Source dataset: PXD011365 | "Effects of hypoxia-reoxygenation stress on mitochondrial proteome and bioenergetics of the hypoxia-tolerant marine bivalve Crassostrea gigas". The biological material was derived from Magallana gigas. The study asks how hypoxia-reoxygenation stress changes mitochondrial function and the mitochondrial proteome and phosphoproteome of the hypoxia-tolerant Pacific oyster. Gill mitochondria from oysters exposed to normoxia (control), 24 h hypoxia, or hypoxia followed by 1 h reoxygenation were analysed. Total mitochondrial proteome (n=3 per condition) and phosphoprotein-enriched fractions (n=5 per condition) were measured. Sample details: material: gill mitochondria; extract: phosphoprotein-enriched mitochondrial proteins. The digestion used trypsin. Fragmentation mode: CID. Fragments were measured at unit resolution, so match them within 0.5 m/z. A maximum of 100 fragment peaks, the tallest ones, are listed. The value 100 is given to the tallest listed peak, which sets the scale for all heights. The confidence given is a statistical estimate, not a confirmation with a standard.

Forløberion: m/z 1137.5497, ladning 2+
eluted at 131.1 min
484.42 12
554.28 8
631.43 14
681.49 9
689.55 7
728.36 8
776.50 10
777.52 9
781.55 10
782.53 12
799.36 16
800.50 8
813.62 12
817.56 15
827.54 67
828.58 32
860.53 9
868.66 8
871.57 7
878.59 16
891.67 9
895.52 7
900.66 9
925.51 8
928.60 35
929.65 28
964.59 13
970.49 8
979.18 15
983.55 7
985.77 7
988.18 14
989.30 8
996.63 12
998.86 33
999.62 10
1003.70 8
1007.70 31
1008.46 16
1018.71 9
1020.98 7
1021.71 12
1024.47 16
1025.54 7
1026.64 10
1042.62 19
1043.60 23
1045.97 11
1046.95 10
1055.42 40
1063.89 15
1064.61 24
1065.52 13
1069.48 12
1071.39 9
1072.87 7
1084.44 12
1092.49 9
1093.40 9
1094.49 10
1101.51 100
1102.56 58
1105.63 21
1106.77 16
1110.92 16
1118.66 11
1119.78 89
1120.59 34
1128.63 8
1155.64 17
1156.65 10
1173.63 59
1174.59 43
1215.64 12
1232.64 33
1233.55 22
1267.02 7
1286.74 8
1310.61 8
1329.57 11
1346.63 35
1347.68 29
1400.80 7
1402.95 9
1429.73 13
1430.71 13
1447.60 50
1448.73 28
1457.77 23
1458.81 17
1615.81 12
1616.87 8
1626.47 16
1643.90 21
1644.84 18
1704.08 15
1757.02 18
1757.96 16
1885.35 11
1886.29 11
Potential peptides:
1) (cam)-ASPSTASSAGNIMNTPVLQELE: less likely
Measured neutral mass: 2273.085 Da
What each peak is: 554.28 [b6-H2O]; 631.43 [y5]; 728.36 [b8-H2O]; 799.36 [b9-H2O]; 800.50 [b9-H2O 13C]; 817.56 [b9]; 827.54 [y7]; 828.58 [y7 13C]; 928.60 [y8]; 970.49 [b11-H2O]; 1042.62 [y9]; 1101.51 [b12]; 1102.56 [b12 13C]; 1128.63 [precursor-H2O++]; 1155.64 [y10-H2O]; 1173.63 [y10]; 1174.59 [y10 13C]; 1215.64 [b13-NH3]; 1232.64 [b13]; 1233.55 [b13 13C]; 1286.74 [y11]; 1329.57 [b14-NH3]; 1346.63 [b14]; 1347.68 [b14 13C]; 1400.80 [y12]; 1429.73 [b15-H2O]; 1430.71 [b15-NH3]; 1447.60 [b15]; 1448.73 [b15 13C]; 1457.77 [y13]; 1458.81 [y13 13C]; 1615.81 [y15]; 1616.87 [y15 13C]; 1643.90 [b17]; 1644.84 [b17 13C]